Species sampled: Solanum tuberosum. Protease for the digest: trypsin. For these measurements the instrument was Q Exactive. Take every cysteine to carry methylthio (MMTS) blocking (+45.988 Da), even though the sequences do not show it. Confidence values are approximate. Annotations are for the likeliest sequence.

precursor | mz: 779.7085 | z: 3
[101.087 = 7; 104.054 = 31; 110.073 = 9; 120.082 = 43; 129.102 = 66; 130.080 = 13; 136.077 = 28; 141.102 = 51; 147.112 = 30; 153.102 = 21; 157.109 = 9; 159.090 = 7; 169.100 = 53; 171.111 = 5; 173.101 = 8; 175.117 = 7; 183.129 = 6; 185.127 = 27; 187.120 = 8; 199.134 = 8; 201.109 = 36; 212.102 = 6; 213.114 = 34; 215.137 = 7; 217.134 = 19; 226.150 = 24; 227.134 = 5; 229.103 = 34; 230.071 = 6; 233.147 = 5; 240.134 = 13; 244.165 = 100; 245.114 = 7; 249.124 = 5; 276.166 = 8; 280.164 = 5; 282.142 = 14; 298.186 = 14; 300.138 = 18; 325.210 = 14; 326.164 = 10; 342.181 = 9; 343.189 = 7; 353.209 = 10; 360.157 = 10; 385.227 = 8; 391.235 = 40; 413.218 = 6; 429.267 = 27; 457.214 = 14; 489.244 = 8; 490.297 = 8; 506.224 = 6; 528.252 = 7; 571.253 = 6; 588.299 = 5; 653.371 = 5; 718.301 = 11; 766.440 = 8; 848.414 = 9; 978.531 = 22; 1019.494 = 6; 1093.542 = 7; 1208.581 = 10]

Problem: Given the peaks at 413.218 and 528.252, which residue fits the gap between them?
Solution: With a residue mass of 115.027, aspartate (D) matches the gap of 115.034.

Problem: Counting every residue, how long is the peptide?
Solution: Length: 20 residues.

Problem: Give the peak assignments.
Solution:
* 147.112 = y1
* 244.165 = y2
* 391.235 = y3
* 490.297 = y4
* 653.371 = y5
* 766.440 = y6
* 978.531 = y8
* 1093.542 = y9
* 1208.581 = y10
* 848.414 = y14 2+
* 1019.494 = y17 2+
* 169.100 = b2
* 300.138 = b3
* 413.218 = b4
* 528.252 = b5
* 129.102 = y1-H2O
* 141.102 = a2
* 385.227 = a4
* 212.102 = int. NP
* 360.157 = int. MID
* 457.214 = int. PMID
* 506.224 = int. DFKD
* 571.253 = int. PMIDN
* 588.299 = int. PDLYV
* 718.301 = int. PDFKDD
* 104.054 = imm. M
* 120.082 = imm. F
* 136.077 = imm. Y

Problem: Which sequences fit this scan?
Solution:
* APMIDNPDFKDDPDLYVFPK: 0.99

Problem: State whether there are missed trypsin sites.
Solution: The peptide has 1, after K10.

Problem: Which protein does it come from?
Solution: Calreticulin (KY290_004177, A0ABQ7WV17), residues 300 to 319 (other genes whose proteins hold it: 1).

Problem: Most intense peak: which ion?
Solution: The peak at m/z 244.165 is y2: the last 2 residues (PK), charge 1+.

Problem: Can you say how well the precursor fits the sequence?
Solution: Calculated m/z: 779.7084; error: +0.1 ppm.